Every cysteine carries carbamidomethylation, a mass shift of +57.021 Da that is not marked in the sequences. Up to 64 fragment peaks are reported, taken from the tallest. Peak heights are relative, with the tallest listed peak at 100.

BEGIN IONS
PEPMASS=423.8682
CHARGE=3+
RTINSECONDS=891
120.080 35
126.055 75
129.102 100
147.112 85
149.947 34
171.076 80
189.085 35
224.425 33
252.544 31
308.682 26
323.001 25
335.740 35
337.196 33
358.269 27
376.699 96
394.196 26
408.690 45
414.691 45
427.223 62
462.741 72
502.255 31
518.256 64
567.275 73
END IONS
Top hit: ESEATGKGDTFK, fairly confident
Molecular formula: C53H84N14O22 | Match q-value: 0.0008 | Protein: Elongation factor 1-alpha (ef1a, A0A060HQ54) | Location: 46-57 | Protein's organism: Nitrososphaera viennensis | Measured neutral mass: 1268.583 Da | Order taken from the database: E1-E3, G6-K7, G8-F11
Explained peaks:
120.080 → immonium F
129.102 → y1-H2O
147.112 → y1
189.085 → a2
376.699 → y7²⁺
427.223 → y8²⁺
462.741 → y9²⁺
518.256 → y10-H2O²⁺
567.275 → y5

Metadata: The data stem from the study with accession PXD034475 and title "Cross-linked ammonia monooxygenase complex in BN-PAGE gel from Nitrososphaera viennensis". The analysed material came from Nitrososphaera viennensis EN76. The sample: strain: EN76; material: membrane protein complex (ammonia monooxygenase band); treatment: DSSO cross-linking; medium: freshwater medium with ammonium chloride and pyruvate, continuous culture; extract: DDM membrane extract, BN-PAGE band 7. enzyme=trypsin. The instrument in this experiment was Q Exactive HF; ions were fragmented by HCD.